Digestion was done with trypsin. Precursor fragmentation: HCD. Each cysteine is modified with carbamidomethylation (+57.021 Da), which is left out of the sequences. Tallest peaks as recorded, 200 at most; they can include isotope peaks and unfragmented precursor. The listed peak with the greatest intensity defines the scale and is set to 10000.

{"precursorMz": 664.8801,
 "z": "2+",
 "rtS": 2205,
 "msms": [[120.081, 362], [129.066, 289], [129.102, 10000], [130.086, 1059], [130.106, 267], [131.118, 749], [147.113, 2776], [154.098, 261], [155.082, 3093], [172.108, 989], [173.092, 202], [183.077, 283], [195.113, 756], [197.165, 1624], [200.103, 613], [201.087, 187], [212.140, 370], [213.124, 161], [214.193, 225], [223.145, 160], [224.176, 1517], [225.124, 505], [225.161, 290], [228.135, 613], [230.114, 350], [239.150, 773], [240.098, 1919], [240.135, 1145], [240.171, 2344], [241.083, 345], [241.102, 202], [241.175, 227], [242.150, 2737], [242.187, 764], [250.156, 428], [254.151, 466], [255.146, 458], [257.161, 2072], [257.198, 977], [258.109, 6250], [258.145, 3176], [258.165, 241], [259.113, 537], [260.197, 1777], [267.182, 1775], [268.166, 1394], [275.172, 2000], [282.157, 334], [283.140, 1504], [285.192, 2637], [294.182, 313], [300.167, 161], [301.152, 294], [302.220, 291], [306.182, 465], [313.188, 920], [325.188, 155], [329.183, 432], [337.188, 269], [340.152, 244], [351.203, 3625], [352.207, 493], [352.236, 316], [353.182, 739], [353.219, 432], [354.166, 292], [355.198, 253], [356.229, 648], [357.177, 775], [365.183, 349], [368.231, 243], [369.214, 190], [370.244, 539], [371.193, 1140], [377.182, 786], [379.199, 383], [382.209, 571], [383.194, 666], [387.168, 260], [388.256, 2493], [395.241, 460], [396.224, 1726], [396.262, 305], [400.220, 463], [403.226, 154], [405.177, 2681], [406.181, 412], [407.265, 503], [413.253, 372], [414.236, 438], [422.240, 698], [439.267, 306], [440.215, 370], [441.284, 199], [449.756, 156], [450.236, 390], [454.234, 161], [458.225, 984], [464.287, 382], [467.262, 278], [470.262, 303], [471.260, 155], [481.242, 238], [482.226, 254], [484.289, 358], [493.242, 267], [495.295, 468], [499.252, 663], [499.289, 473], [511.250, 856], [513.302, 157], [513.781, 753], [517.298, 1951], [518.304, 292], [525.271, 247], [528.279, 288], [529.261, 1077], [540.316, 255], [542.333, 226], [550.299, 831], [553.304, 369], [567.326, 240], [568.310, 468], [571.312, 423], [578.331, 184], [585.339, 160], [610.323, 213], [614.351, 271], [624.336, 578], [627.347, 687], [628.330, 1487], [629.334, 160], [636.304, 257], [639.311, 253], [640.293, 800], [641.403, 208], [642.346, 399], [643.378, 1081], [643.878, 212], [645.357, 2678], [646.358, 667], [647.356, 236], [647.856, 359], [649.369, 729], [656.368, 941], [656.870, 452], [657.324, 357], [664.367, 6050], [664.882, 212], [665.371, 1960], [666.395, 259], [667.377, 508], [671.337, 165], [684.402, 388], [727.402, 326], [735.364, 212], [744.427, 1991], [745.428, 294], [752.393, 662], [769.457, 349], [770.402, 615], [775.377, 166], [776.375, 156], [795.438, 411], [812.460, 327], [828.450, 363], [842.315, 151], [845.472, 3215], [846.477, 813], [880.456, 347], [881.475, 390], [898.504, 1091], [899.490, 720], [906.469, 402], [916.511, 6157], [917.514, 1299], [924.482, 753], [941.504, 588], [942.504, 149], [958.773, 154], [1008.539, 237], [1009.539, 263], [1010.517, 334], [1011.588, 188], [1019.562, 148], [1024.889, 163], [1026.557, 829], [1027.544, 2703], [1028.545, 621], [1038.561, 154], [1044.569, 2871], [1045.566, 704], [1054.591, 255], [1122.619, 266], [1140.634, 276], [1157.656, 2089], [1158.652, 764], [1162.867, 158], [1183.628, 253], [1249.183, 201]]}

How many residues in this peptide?
Its length is 11 residues.

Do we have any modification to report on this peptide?
Yes, the following: carbamylation on the N-terminus.

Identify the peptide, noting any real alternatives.
[Carbamyl]-KLQATVQELQK (confident, 99%)

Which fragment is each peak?
129.102: y1-H2O | 130.086: y1-NH3 | 130.106: y1-H2O M+1 | 147.113: y1 | 155.082: int(AT-H2O) | 172.108: b1 | 173.092: int(AT) | 200.103: int(QA) | 228.135: int(VQ) | 230.114: int(QE-CO) | 240.098: int(QE-H2O) | 242.150: int(LQ) | 257.161: y2-H2O | 257.198: a2 | 258.109: int(QE) | 258.145: y2-NH3 | 259.113: int(QE) M+1 | 267.182: b2-H2O | 268.166: b2-NH3 | 275.172: y2 | 283.140: int(QAT-H2O) | 285.192: b2 | 301.152: int(QAT) | 313.188: int(LQA) | 329.183: int(TVQ) | 353.182: int(QEL-H2O) | 357.177: int(VQE) | 370.244: y3-H2O | 371.193: int(QEL) | 388.256: y3 | 395.241: b3-H2O | 396.224: b3-NH3 | 400.220: int(QATV) | 413.253: b3 | 414.236: y7-H2O 2+ | 449.756: y8-H2O 2+ | 458.225: int(TVQE) | 467.262: b4-NH3 | 470.262: int(VQEL) | 484.289: b4 | 499.252: int(QELQ) | 499.289: y4-H2O | 513.781: y9-H2O 2+ | 517.298: y4 | 518.304: y4 M+1 | 567.326: b5-H2O | 568.310: b5-NH3 | 585.339: b5 | 627.347: y5-H2O | 628.330: y5-NH3 | 629.334: y5-NH3 M+1 | 645.357: y5 | 646.358: y5 M+1 | 647.356: y5 M+2 | 656.368: precursor-NH3 2+ | 656.870: precursor-NH3 2+ M+1 | 664.882: precursor 2+ | 667.377: b6-NH3 | 684.402: b6 | 727.402: y6-NH3 | 744.427: y6 | 745.428: y6 M+1 | 795.438: b7-NH3 | 812.460: b7 | 828.450: y7-NH3 | 845.472: y7 | 846.477: y7 M+1 | 898.504: y8-H2O | 899.490: y8-NH3 | 916.511: y8 | 917.514: y8 M+1 | 924.482: b8-NH3 | 941.504: b8 | 942.504: b8 M+1 | 1026.557: y9-H2O | 1027.544: y9-NH3 | 1028.545: y9-NH3 M+1 | 1044.569: y9 | 1045.566: y9 M+1 | 1054.591: b9 | 1140.634: y10-NH3 | 1157.656: y10 | 1158.652: y10 M+1

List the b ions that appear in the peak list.
b1, b2, b3, b4, b5, b6, b7, b8 and b9.

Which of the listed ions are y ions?
y1, y2, y3, y4, y5, y6, y7, y8, y9 and y10.